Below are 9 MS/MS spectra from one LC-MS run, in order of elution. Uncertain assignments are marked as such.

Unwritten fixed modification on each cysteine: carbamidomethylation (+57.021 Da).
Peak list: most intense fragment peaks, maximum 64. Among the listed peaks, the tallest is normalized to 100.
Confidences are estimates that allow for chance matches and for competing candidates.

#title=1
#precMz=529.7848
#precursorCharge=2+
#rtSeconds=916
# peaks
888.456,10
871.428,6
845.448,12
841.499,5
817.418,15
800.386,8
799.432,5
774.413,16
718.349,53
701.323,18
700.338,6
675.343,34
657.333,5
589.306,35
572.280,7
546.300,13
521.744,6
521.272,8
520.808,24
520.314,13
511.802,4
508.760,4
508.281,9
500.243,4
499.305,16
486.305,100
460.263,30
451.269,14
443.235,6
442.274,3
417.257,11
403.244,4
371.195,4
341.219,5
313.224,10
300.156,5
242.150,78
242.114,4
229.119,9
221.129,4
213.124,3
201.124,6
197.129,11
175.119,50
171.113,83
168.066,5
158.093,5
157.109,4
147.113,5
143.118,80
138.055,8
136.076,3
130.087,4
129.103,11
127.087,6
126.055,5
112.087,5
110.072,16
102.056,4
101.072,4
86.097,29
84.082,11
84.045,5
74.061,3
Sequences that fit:
#1 GLAVEEGGK[+43.0058]R, 85%
#2 other, 15%
Elemental formula: C43H75N15O16
Monoisotopic mass: 1057.5516 Da
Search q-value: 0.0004
From protein: Lipoprotein (NITINOP_2737, A0A0S4KWE4)
Protein positions: 150-159
Annotation: 175.119 [y(1)] | 403.244 [y(3)] | 460.263 [y(4)] | 589.306 [y(5)] | 718.349 [y(6)] | 817.418 [y(7)] | 888.456 [y(8)] | 171.113 [b(2)] | 242.150 [b(3)] | 341.219 [b(4)] | 157.109 [y(1)-H2O] | 158.093 [y(1)-NH3] | 443.235 [y(4)-NH3] | 572.280 [y(5)-NH3] | 700.338 [y(6)-H2O] | 701.323 [y(6)-NH3] | 800.386 [y(7)-NH3] | 871.428 [y(8)-NH3] | 143.118 [a(2)] | 313.224 [a(4)] | 521.272 [precursor-NH3++] | 201.124 [internal VE-CO] | 229.119 [internal VE] | 300.156 [internal AVE] | 84.045 [imm E-H2O] | 86.097 [imm L/I] | 102.056 [imm E] | 112.087 [imm R-NH3]

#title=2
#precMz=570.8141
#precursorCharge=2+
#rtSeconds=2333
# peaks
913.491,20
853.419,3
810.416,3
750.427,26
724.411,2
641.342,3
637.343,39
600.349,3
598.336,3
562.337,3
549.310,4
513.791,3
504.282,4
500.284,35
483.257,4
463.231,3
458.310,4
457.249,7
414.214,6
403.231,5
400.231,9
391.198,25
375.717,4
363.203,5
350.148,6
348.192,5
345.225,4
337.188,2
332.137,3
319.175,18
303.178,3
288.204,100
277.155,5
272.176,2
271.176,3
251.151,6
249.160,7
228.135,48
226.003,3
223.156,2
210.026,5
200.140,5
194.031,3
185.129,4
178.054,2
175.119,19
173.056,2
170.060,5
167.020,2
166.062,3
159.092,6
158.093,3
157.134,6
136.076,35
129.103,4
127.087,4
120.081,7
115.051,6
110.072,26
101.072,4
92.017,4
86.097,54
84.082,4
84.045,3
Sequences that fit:
#1 [+43.0058]-ALYIHPDIR, 85%
#2 other, 15%
Elemental formula: C52H81N15O14
Monoisotopic mass: 1139.6087 Da
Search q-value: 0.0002
From protein: Histidinol-phosphate aminotransferase (hisC, A0A0S4KQI1)
Protein positions: 2-10
Annotation: 175.119 [y(1)] | 288.204 [y(2)] | 403.231 [y(3)] | 500.284 [y(4)] | 637.343 [y(5)] | 319.175 [y(5)++] | 750.427 [y(6)] | 375.717 [y(6)++] | 913.491 [y(7)] | 457.249 [y(7)++] | 513.791 [y(8)++] | 115.051 [b(1)] | 228.135 [b(2)] | 391.198 [b(3)] | 504.282 [b(4)] | 641.342 [b(5)] | 853.419 [b(7)] | 158.093 [y(1)-NH3] | 271.176 [y(2)-NH3] | 483.257 [y(4)-NH3] | 200.140 [a(2)] | 363.203 [a(3)] | 223.156 [internal IH-CO] | 249.160 [internal LY-CO] | 251.151 [internal IH] | 277.155 [internal LY] | 350.148 [internal HPD] | 414.214 [internal YIH] | 463.231 [internal IHPD] | 86.097 [imm L/I] | 110.072 [imm H] | 136.076 [imm Y]

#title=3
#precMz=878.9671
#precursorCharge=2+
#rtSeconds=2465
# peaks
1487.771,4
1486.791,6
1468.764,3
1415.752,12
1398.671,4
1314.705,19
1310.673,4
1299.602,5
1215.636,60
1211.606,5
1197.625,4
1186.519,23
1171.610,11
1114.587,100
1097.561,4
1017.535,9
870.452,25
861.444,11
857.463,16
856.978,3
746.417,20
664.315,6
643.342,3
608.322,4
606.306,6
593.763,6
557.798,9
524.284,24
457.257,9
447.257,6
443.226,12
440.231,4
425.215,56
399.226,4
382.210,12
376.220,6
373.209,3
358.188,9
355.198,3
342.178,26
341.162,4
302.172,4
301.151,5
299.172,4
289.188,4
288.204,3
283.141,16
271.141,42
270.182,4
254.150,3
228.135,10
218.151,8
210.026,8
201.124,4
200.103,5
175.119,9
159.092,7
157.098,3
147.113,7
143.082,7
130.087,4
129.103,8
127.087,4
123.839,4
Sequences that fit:
#1 [+43.0058]-LIEAEAARDQAVASAAK, 75%
#2 other, 25%
Annotation: 147.113 [y(1)] | 218.151 [y(2)] | 289.188 [y(3)] | 376.220 [y(4)] | 447.257 [y(5)] | 157.098 [b(1)] | 270.182 [b(2)] | 399.226 [b(3)] | 1211.606 [b(11)] | 606.306 [b(11)++] | 1310.673 [b(12)] | 130.087 [y(1)-NH3] | 201.124 [y(2)-NH3] | 129.103 [a(1)] | 870.452 [precursor-NH3++]

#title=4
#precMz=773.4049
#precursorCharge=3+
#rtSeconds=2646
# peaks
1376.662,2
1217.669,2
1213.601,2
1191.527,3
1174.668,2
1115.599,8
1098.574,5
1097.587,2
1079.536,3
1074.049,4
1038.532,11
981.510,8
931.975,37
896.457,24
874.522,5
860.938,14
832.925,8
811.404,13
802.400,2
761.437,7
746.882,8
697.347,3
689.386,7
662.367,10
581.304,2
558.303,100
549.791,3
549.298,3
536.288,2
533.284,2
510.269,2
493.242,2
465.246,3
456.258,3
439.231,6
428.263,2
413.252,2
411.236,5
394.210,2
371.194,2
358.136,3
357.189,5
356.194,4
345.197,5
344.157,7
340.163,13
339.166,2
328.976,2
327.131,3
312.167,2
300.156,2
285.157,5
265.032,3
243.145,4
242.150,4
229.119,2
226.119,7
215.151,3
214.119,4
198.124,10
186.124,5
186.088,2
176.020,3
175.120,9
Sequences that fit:
#1 K[+43.0058]ANVAAVEVYDPTLDRWTAR, 80%
#2 [+43.0058]-KANVAAVEVYDPTLDRWTAR, 10%
From protein: Kelch repeat type 1-containing protein (NITINOP_2079, A0A0S4KX81)
Protein positions: 190-209
Annotation for the first candidate: 175.120 [y(1)] | 533.284 [y(4)] | 689.386 [y(5)] | 345.197 [y(5)++] | 1115.599 [y(9)] | 558.303 [y(9)++] | 697.347 [y(11)++] | 746.882 [y(12)++] | 811.404 [y(13)++] | 860.938 [y(14)++] | 896.457 [y(15)++] | 931.975 [y(16)++] | 981.510 [y(17)++] | 1038.532 [y(18)++] | 1074.049 [y(19)++] | 243.145 [b(2)] | 357.189 [b(3)] | 456.258 [b(4)] | 1097.587 [y(9)-H2O] | 1098.574 [y(9)-NH3] | 549.298 [y(9)-H2O++] | 549.791 [y(9)-NH3++] | 1213.601 [y(10)-NH3] | 1376.662 [y(11)-NH3] | 802.400 [y(13)-H2O++] | 226.119 [b(2)-NH3] | 340.163 [b(3)-NH3] | 439.231 [b(4)-NH3] | 510.269 [b(5)-NH3] | 581.304 [b(6)-NH3] | 215.151 [a(2)] | 428.263 [a(4)] | 186.088 [internal AN] | 186.124 [internal NV-CO] | 214.119 [internal NV] | 229.119 [internal VE] | 242.150 [internal VAA] | 285.157 [internal ANV] | 300.156 [internal AVE] | 356.194 [internal ANVA] | 371.194 [internal AAVE]

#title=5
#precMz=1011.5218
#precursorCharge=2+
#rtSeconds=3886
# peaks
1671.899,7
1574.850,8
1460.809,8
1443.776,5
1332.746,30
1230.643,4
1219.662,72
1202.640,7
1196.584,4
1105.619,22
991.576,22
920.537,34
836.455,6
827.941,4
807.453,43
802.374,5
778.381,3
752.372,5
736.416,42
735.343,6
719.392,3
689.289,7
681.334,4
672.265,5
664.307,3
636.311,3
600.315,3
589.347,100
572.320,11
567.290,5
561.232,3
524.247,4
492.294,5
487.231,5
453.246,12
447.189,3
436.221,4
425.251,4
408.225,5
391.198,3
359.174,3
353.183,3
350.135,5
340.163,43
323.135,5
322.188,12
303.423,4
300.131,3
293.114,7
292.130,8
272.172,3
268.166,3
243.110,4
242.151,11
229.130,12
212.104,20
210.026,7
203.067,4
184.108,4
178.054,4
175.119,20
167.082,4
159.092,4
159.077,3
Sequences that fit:
#1 SDFPNQINNALAFPGIFR as its M+1 isotope, 99%
Elemental formula: C93H137N25O26
Monoisotopic mass: 2020.0167 Da
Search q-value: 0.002
From protein: Malate dehydrogenase (Oxaloacetate-decarboxylating) (maeB, A0A0S4KVN0)
Protein positions: 387-404
Annotation: 175.119 [y(1)] | 322.188 [y(2)] | 492.294 [y(4)] | 589.347 [y(5)] | 736.416 [y(6)] | 807.453 [y(7)] | 920.537 [y(8)] | 991.576 [y(9)] | 1105.619 [y(10)] | 1219.662 [y(11)] | 1332.746 [y(12)] | 1460.809 [y(13)] | 1574.850 [y(14)] | 1671.899 [y(15)] | 836.455 [y(15)++] | 203.067 [b(2)] | 350.135 [b(3)] | 447.189 [b(4)] | 561.232 [b(5)] | 689.289 [b(6)] | 802.374 [b(7)] | 572.320 [y(5)-NH3] | 719.392 [y(6)-NH3] | 1202.640 [y(11)-NH3] | 1443.776 [y(13)-NH3] | 827.941 [y(15)-NH3++] | 672.265 [b(6)-NH3] | 1196.584 [b(11)-H2O] | 184.108 [internal PN-CO] | 212.104 [internal PN] | 242.151 [internal QI] | 243.110 [internal NQ] | 268.166 [internal PGI] | 300.131 [internal NNA] | 340.163 [internal PNQ] | 359.174 [internal FPN] | 453.246 [internal PNQI] | 487.231 [internal FPNQ] | 567.290 [internal PNQIN] | 681.334 [internal PNQINN]

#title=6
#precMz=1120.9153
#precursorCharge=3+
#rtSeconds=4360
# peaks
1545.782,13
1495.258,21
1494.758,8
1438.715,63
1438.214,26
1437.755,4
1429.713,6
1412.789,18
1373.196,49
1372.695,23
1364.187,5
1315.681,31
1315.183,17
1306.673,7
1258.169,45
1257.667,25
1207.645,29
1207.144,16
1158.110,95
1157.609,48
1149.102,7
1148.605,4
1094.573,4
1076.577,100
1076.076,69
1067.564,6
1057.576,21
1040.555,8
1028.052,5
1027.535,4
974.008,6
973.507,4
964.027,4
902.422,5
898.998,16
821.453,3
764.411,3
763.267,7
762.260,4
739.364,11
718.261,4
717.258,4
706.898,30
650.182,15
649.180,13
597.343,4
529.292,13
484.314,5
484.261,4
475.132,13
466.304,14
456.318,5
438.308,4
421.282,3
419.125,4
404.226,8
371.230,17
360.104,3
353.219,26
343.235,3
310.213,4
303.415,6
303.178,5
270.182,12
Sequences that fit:
#1 GVLTLMDDTVYPQEGVLDLLEPGLRTETGAR as its M+2 isotope, 98%
Elemental formula: C146H240N38O50S
Monoisotopic mass: 3357.7126 Da
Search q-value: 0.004
From protein: Toluene efflux pump periplasmic linker protein TtgA (ttgA, A0A0S4KRY5)
Protein positions: 242-272
Annotation: 303.178 [y(3)] | 404.226 [y(4)] | 1057.576 [y(10)] | 529.292 [y(10)++] | 1412.789 [y(13)] | 706.898 [y(13)++] | 764.411 [y(14)++] | 898.998 [y(17)++] | 1076.076 [y(20)++] | 1157.609 [y(21)++] | 1207.144 [y(22)++] | 1257.667 [y(23)++] | 1315.183 [y(24)++] | 1372.695 [y(25)++] | 1438.214 [y(26)++] | 1494.758 [y(27)++] | 270.182 [b(3)] | 371.230 [b(4)] | 484.314 [b(5)] | 1040.555 [y(10)-NH3] | 1067.564 [y(20)-NH3++] | 1148.605 [y(21)-H2O++] | 1149.102 [y(21)-NH3++] | 1306.673 [y(24)-NH3++] | 1364.187 [y(25)-NH3++] | 1429.713 [y(26)-NH3++] | 353.219 [b(4)-H2O] | 466.304 [b(5)-H2O] | 597.343 [b(6)-H2O] | 343.235 [a(4)] | 456.318 [a(5)] | 1076.577 [y(20)++ isotope] | 1158.110 [y(21)++ isotope] | 1207.645 [y(22)++ isotope] | 1258.169 [y(23)++ isotope] | 1315.681 [y(24)++ isotope] | 1373.196 [y(25)++ isotope] | 1438.715 [y(26)++ isotope] | 1495.258 [y(27)++ isotope]

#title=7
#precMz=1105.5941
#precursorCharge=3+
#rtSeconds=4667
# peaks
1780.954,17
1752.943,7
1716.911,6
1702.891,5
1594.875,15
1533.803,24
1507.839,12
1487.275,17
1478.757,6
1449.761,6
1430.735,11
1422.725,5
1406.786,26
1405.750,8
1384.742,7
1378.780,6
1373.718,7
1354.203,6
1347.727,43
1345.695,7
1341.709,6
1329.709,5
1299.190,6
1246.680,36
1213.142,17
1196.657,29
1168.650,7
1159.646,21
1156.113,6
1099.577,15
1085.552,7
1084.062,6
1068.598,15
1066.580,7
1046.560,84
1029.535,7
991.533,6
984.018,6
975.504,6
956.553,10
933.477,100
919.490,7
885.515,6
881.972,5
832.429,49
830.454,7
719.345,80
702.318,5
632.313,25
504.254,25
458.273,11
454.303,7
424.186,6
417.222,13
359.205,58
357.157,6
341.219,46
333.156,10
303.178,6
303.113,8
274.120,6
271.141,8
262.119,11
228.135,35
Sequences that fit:
#1 NLILNGTWRQPITSWWTSLLTLSQSNQR as its M+1 isotope, 99%
Elemental formula: C149H233N43O43
Monoisotopic mass: 3312.7367 Da
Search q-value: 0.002
From protein: Putative Vitamin B12 transporter BtuB (NITINOP_2550, A0A0S4L0I7)
Protein positions: 283-310
Annotation: 303.178 [y(2)] | 417.222 [y(3)] | 504.254 [y(4)] | 632.313 [y(5)] | 719.345 [y(6)] | 832.429 [y(7)] | 933.477 [y(8)] | 1046.560 [y(9)] | 1159.646 [y(10)] | 1246.680 [y(11)] | 1347.727 [y(12)] | 1533.803 [y(13)] | 1373.718 [y(23)++] | 1430.735 [y(24)++] | 1487.275 [y(25)++] | 228.135 [b(2)] | 341.219 [b(3)] | 454.303 [b(4)] | 1068.598 [b(9)] | 1196.657 [b(10)] | 1406.786 [b(12)] | 1507.839 [b(13)] | 1594.875 [b(14)] | 1780.954 [b(15)] | 984.018 [b(16)++] | 1405.750 [b(24)++] | 702.318 [y(6)-NH3] | 1029.535 [y(9)-NH3] | 1329.709 [y(12)-H2O] | 1478.757 [y(25)-NH3++] | 881.972 [b(15)-H2O++] | 975.504 [b(16)-NH3++] | 1099.577 [precursor-NH3+++] | 274.120 [internal SW]

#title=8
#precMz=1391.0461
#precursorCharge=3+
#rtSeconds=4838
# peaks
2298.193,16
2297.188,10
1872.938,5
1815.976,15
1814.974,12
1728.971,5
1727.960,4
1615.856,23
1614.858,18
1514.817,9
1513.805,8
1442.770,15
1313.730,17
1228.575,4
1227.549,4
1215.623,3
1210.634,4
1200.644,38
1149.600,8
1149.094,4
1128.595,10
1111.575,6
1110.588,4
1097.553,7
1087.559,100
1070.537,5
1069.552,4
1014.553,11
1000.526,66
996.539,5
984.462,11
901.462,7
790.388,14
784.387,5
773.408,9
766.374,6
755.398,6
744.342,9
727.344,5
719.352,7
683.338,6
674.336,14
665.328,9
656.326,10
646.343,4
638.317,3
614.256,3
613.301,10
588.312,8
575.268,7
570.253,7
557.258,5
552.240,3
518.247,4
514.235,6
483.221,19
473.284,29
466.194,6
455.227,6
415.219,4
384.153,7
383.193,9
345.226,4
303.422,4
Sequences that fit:
#1 TTDVTGVVQLNPGVEMVMPGDNVSITAELISPIAMDQGLR as its M+3 isotope, 98%
Elemental formula: C178H299N47O61S3
Monoisotopic mass: 4167.0902 Da
From protein: Elongation factor Tu (tufB, A0A0S4KU72)
Protein positions: 342-381
Annotation: 345.226 [y(3)] | 473.284 [y(4)] | 588.312 [y(5)] | 719.352 [y(6)] | 790.388 [y(7)] | 1000.526 [y(9)] | 1087.559 [y(10)] | 1200.644 [y(11)] | 1313.730 [y(12)] | 1442.770 [y(13)] | 1513.805 [y(14)] | 1614.858 [y(15)] | 1814.974 [y(17)] | 2297.188 [y(22)] | 1149.094 [y(22)++] | 518.247 [b(5)] | 575.268 [b(6)] | 674.336 [b(7)] | 773.408 [b(8)] | 901.462 [b(9)] | 1014.553 [b(10)] | 1128.595 [b(11)] | 1069.552 [y(10)-H2O] | 1070.537 [y(10)-NH3] | 557.258 [b(6)-H2O] | 656.326 [b(7)-H2O] | 755.398 [b(8)-H2O] | 996.539 [b(10)-H2O] | 1110.588 [b(11)-H2O] | 1111.575 [b(11)-NH3] | 646.343 [a(7)] | 383.193 [internal PGVE] | 384.153 [internal PGDN] | 415.219 [internal ITAE] | 483.221 [internal PGDNV] | 514.235 [internal PGVEM] | 570.253 [internal PGDNVS] | 613.301 [internal PGVEMV] | 1149.600 [y(22)++ isotope] | 1514.817 [y(14) isotope] | 1615.856 [y(15) isotope] | 1815.976 [y(17) isotope] | 2298.193 [y(22) isotope]

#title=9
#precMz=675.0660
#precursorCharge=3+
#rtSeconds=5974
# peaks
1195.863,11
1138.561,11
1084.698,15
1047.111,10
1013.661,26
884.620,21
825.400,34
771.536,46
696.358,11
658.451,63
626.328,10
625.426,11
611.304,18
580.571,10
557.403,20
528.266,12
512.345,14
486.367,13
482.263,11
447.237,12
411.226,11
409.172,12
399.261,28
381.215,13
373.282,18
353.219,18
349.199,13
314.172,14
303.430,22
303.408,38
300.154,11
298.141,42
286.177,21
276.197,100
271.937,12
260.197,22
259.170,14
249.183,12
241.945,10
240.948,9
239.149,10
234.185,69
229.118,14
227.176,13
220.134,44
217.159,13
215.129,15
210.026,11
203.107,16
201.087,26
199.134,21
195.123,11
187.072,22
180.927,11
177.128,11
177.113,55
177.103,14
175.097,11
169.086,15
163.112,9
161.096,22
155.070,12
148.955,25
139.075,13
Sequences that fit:
#1 EGIVEPAELAELITALLLK as its M+1 isotope, 99%
Elemental formula: C93H160N20O29
Monoisotopic mass: 2021.1660 Da
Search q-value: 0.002
From protein: Putative Thioredoxin (NITINOP_0520, A0A0S4KQN6)
Protein positions: 91-109
Annotation: 260.197 [y(2)] | 373.282 [y(3)] | 486.367 [y(4)] | 557.403 [y(5)] | 658.451 [y(6)] | 771.536 [y(7)] | 884.620 [y(8)] | 1013.661 [y(9)] | 1084.698 [y(10)] | 187.072 [b(2)] | 300.154 [b(3)] | 528.266 [b(5)] | 696.358 [b(7)] | 825.400 [b(8)] | 1138.561 [b(11)] | 381.215 [b(4)-H2O] | 286.177 [internal ITA] | 298.141 [internal EPA] | 314.172 [internal AEL] | 399.261 [internal LITA] | 411.226 [internal PAEL] | 482.263 [internal PAELA] | 611.304 [internal PAELAE]

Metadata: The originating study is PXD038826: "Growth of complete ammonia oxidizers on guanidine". Sample: Candidatus Nitrospira inopinata. Protease for the digest: trypsin. Data were collected with HCD fragmentation on Q Exactive HF.